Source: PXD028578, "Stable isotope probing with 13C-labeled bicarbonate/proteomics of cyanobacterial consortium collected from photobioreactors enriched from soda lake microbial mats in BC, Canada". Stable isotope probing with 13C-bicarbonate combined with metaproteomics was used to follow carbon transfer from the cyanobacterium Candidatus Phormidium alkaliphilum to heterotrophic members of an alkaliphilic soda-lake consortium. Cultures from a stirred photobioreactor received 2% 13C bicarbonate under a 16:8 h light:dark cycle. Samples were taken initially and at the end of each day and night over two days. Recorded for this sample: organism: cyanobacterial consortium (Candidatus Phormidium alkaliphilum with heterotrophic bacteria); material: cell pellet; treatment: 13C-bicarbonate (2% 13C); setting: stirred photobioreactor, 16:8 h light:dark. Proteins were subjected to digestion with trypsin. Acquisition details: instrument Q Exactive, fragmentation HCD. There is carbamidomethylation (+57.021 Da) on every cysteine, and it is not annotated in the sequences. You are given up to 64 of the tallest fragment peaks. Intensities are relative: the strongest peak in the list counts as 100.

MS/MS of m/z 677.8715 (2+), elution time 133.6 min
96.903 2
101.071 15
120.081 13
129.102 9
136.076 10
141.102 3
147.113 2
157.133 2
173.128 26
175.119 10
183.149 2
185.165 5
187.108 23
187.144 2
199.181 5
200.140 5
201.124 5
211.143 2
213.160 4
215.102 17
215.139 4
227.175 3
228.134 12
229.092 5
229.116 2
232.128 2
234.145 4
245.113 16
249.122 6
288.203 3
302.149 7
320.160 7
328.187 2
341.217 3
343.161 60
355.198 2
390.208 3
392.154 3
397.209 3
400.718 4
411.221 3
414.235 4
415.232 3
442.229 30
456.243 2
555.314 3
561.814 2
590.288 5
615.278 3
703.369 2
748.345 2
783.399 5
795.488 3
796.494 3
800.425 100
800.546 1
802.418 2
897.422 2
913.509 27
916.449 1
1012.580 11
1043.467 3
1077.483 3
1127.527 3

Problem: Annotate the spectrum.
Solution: 175.119: y1 +R; 390.208: y3 +NT; 590.288: y5 +AE; 703.369: y6 +I; 800.425: y7 +P; 400.718: y7++; 913.509: y8 +L; 1012.580: y9 +V; 215.102: b2 +DV; 343.161: b3 +Q; 442.229: b4 +V; 555.314: b5 +L; 783.399: y7-NH3; 561.814: y10-H2O++; 187.108: a2; 414.235: a4; 183.149: internal LP-CO; 185.165: internal VL-CO; 200.140: internal VQ-CO; 211.143: internal LP; 213.160: internal VL; 228.134: internal VQ; 341.217: internal QVL; 411.221: internal PIAE; 101.071: Imm-Q

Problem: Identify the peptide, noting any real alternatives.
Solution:
* DVQVLPIAENTR	very strong, 99%

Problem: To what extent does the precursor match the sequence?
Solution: From the calculated m/z, 677.8699, an error of +2.4 ppm follows.